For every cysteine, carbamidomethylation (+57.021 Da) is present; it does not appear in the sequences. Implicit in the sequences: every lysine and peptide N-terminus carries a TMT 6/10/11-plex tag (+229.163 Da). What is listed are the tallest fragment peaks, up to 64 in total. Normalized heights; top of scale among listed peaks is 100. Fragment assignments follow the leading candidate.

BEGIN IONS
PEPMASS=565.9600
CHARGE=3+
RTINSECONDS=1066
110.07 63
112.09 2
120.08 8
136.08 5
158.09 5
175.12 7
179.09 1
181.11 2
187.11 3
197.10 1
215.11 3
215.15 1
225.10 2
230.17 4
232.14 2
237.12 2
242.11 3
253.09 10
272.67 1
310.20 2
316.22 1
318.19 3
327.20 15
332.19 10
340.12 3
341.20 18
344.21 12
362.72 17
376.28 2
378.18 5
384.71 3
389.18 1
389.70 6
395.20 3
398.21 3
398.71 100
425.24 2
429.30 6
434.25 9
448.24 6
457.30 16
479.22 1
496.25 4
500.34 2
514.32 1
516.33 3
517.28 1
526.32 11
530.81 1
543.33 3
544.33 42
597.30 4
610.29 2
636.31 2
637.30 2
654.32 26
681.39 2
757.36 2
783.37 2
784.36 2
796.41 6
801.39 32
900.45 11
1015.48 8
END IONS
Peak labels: 398.71: b5++; 110.07: Imm-H; 544.33: b3; 801.39: y7; 654.32: y6; 341.20: b4++; 457.30: b2; 344.21: b1; 900.45: y8; 526.32: b3-H2O; 253.09: int(HD); 332.19: b4-H2O++; 1015.48: y9; 120.08: Imm-F; 175.12: y1; 389.70: b5-H2O++; 429.30: a2; 796.41: b5; 448.24: b6++; 136.08: Imm-Y; 158.09: y1-NH3; 378.18: y3-NH3; 597.30: y5; 230.17: tag ion; 496.25: y4; 395.20: y3; 340.12: int(SHD); 516.33: a3; 215.11: y2-NH3; 636.31: y6-H2O; 681.39: b4; 112.09: Imm-R-NH3; 232.14: y2; 783.37: y7-H2O; 637.30: y6-NH3; 784.36: y7-NH3; 225.10: int(SH); 197.10: int(SH-CO); 316.22: a1; 479.22: y4-NH3
Call: NISHDVFGTTYGR
Probability correct: 0.99
Modifications: only the fixed ones | Formula: C72[13C]4H115N20[15N]O23 | Intensity explained: 85% | Bond coverage: 12 of 12 | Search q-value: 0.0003 | Protein match: Ribosome production factor 2 homolog (RPF2, A0A1D5PVA3) | Organism: Gallus gallus | Observed mass: 1694.858 Da

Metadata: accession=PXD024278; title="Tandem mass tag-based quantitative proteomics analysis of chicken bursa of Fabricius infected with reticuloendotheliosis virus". Sample origin: Gallus gallus. Recorded for this sample: strain: specific-pathogen-free chicken; material: bursa of Fabricius; fraction: 8. Proteins were subjected to digestion with trypsin. Measured on Q Exactive Plus (HCD).